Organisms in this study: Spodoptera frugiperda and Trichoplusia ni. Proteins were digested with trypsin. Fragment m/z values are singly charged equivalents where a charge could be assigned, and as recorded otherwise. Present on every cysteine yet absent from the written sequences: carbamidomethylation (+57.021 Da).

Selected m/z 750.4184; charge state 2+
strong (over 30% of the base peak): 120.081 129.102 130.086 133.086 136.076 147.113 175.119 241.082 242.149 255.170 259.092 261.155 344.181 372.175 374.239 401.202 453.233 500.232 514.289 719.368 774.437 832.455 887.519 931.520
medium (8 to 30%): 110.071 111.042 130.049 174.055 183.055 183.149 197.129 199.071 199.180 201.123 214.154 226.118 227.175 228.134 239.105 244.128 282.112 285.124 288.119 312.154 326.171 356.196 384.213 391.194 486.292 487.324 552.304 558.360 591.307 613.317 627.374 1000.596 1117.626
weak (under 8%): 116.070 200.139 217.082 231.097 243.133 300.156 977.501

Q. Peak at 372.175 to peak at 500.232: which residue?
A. It works out to 128.057, which fits glutamine (Q) (residue mass 128.059).

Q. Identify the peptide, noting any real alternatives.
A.
- (fo)-TEIQILTDALLNK (0.90)

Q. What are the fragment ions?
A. y1-H2O 129.102 | b1 130.049 | y1-NH3 130.086 | y1 147.113 | a2 231.097 | b2-H2O 241.082 | y2-NH3 244.128 | b2 259.092 | y2 261.155 | internal TDA 288.119 | internal DAL 300.156 | a3 344.181 | b3 372.175 | y3 374.239 | internal LTDA 401.202 | y4 487.324 | b4 500.232 | y5 558.360 | b5 613.317 | y7 774.437 | y8 887.519 | y9 1000.596

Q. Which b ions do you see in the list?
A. b1, b2, b3, b4 and b5.

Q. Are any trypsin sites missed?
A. No.

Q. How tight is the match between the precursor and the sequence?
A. Calculated m/z: 750.4194; error: -1.4 ppm.

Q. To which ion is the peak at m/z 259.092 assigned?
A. m/z 259.092 corresponds to b2, i.e. the first 2 residues (TE), charge 1+.